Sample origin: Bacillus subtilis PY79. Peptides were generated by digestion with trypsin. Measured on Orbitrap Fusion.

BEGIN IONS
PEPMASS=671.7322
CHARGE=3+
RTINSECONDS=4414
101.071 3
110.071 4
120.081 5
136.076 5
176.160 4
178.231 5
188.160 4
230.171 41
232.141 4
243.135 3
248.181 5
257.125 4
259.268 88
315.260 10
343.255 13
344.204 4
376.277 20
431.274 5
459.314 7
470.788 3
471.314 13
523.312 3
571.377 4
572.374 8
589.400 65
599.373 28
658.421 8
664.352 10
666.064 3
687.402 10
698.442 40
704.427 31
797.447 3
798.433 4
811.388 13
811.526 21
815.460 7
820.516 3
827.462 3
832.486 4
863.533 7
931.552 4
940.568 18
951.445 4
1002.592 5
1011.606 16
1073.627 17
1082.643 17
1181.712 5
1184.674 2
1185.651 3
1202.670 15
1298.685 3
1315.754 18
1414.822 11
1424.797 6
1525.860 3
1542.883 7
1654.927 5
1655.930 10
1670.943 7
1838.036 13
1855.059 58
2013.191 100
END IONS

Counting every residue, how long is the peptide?
14 residues in total.

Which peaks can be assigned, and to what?
y1 +K(tmt) = 376.277 | y3 +GR = 589.400 | y4 +N(deam) = 704.427 | y5 +Q = 832.486 | y6 +V = 931.552 | y7 +A = 1002.592 | y8 +A = 1073.627 | y9 +E = 1202.670 | y10 +I = 1315.754 | y11 +V = 1414.822 | y12 +Q = 1542.883 | y13 +Q = 1670.943 | b1 +(tmt)-L = 343.255 | b2 +Q = 471.314 | b3 +Q = 599.373 | b4 +V = 698.442 | b5 +I = 811.526 | b6 +E = 940.568 | b7 +A = 1011.606 | b8 +A = 1082.643 | b9 +V = 1181.712 | b11 +QN(deam) = 1424.797 | y3-NH3 = 572.374 | y4-NH3 = 687.402 | y4-NH3++ = 344.204 | y5-NH3 = 815.460 | y9-NH3 = 1185.651 | y12-NH3 = 1525.860 | y13-NH3++ = 827.462 | a1 = 315.260 | a3 = 571.377 | precursor-NH3+++ = 666.064 | precursor = 2013.191 | internal IE = 243.135 | internal QQ = 257.125 | immonium Q = 101.071 | cleaved tag = 230.171

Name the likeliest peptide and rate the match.
(tmt)-LQQVIEAAVQN(deam)GRK(tmt) [99%]

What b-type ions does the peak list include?
b1, b2, b3, b4, b5, b6, b7, b8, b9 and b11.